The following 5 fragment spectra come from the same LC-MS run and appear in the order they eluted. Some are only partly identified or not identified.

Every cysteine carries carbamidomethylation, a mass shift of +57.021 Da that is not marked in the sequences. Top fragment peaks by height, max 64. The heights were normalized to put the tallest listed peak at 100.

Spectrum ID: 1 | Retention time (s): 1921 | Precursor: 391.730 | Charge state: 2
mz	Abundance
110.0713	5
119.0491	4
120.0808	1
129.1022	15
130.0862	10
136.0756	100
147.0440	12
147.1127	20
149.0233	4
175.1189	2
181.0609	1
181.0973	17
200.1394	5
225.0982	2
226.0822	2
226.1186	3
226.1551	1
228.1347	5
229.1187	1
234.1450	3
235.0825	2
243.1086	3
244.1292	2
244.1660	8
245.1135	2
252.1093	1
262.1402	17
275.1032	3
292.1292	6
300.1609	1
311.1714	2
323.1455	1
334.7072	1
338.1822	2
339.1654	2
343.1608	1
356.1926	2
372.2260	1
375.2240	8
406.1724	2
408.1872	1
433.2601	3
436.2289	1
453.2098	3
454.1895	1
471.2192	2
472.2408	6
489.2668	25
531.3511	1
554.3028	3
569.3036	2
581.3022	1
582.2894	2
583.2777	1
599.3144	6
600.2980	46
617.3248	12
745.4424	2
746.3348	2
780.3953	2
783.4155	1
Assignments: y(1) 147.1127, y(2) 234.1450, y(5) 531.3511, y(6)(2+) 334.7072, b(2) 252.1093, b(3) 323.1455, b(4) 436.2289, y(1)-18 129.1022, y(1)-17 130.0862, b(2)-17 235.0825, immonium H 110.0713
Interpretation: NHALISK
Match probability: 80%

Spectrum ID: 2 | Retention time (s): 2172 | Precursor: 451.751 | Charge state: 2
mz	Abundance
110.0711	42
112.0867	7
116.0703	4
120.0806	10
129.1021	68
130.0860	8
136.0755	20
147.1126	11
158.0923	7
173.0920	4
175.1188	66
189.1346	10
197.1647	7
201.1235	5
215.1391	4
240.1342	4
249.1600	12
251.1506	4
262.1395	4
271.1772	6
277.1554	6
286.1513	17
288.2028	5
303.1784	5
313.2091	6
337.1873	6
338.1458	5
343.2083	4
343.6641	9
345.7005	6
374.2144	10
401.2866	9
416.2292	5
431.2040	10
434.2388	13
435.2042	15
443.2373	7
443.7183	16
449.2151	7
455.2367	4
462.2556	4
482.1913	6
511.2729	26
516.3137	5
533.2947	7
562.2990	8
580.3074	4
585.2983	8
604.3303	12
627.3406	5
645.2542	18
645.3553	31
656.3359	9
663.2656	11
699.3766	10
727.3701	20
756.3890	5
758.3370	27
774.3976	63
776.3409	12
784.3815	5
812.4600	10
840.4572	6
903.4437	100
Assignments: y(1) 175.1188, y(2) 288.2028, y(3) 401.2866, y(4) 516.3137, y(5) 645.3553, y(6) 774.3976, y(1)-17 158.0923, y(2)-17 271.1772, y(5)-18 627.3406, y(6)-18 756.3890, b(2)-18 240.1342, precursor-17(2+) 443.2373, immonium R-17 112.0867
Interpretation: KEEDIIR
Match probability: 98%
Another precursor seems to contribute: RAVEEAAIHAGAR, 3+, precursor 450.91. Ions: y(3) 303.1784, y(4) 374.2144, y(5) 511.2729, b(5) 585.2983, b(6) 656.3359, b(7) 727.3701, b(8) 840.4572

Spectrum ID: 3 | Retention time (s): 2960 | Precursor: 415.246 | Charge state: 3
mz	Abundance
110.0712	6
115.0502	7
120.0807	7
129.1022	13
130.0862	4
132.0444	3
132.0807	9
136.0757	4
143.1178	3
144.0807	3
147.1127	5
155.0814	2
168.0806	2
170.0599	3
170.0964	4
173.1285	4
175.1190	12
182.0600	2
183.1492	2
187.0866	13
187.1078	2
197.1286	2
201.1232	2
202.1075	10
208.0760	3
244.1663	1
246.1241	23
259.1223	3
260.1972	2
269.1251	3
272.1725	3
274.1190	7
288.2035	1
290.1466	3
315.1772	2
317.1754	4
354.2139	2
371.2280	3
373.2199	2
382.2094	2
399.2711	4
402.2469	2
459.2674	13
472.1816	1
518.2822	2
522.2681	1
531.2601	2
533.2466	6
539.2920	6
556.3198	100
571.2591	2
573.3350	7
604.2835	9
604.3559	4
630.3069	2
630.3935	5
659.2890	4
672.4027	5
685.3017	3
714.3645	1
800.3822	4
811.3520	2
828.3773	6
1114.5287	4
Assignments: y(1) 147.1127, y(2) 260.1972, y(4) 518.2822, y(1)-18 129.1022, y(1)-17 130.0862, y(3)-18 371.2280, y(6)-17 714.3645
Interpretation: KSVVVNVEEIK
Match probability: 60%

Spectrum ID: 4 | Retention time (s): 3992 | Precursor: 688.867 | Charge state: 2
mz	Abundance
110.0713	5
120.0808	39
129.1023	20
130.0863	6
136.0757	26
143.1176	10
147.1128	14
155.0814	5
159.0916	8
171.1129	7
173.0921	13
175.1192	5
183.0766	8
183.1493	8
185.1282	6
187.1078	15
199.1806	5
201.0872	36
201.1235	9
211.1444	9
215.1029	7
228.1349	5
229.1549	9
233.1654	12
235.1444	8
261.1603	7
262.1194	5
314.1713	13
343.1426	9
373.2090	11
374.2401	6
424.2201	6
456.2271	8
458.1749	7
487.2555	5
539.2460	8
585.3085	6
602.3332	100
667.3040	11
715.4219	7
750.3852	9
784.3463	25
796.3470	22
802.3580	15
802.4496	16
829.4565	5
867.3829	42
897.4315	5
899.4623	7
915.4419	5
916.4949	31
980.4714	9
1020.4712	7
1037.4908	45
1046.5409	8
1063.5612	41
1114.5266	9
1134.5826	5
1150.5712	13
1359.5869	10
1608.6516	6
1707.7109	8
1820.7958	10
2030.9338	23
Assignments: y(1) 147.1128, y(3) 374.2401, y(5) 602.3332, y(6) 715.4219, y(7) 802.4496, y(8) 916.4949, y(9) 1063.5612, b(2) 201.0872, b(3) 314.1713, y(1)-18 129.1023, y(1)-17 130.0863, y(5)-17 585.3085, y(8)-17 899.4623, y(9)-17 1046.5409, b(2)-18 183.0766, a(2) 173.0921, int. PMN 343.1426, int. IPMN 456.2271, immonium F 120.0808
Interpretation: EAIFNSIPMNLK
Match probability: 99%

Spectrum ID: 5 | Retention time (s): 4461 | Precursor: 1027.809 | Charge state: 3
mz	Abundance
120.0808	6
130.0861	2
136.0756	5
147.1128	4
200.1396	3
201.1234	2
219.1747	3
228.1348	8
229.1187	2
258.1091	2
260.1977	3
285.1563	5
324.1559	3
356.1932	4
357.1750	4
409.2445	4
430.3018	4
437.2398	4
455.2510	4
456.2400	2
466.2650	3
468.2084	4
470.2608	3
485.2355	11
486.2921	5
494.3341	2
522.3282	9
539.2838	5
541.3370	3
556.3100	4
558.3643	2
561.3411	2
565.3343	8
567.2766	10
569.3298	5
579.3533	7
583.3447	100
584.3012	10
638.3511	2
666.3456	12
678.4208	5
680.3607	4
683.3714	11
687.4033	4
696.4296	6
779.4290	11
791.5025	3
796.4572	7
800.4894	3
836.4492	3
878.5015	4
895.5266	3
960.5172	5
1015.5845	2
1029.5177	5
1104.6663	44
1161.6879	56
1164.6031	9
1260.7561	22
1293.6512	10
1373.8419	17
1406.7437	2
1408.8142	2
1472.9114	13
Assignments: y(1) 147.1128, y(2) 260.1977, y(4) 430.3018, y(5) 558.3643, y(6) 687.4033, y(7) 800.4894, y(8) 960.5172, y(10) 1164.6031, y(11) 1293.6512, y(12) 1406.7437, y(1)-17 130.0861, y(5)-17 541.3370, immonium F 120.0808, immonium Y 136.0756
Interpretation: GSLSNDGFFSEEGYNAIEGFCLEQGIIK
Match probability: 90%
Another precursor seems to contribute: NLGAEVVLVGPPTLLPPEIK, 2+, precursor 1028.60. Ions: b(2) 228.1348, b(3) 285.1563, b(4) 356.1932, b(5) 485.2355, y(4) 486.2921, y(5) 583.3447, b(6) 584.3012, b(7) 683.3714, y(6) 696.4296, b(8) 796.4572, b(9) 895.5266, y(10) 1104.6663, y(11) 1161.6879, y(12) 1260.7561, y(13) 1373.8419, y(14) 1472.9114

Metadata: Proteolytic enzyme: trypsin. The mass spectrometer used for acquisition was Orbitrap Exploris 480.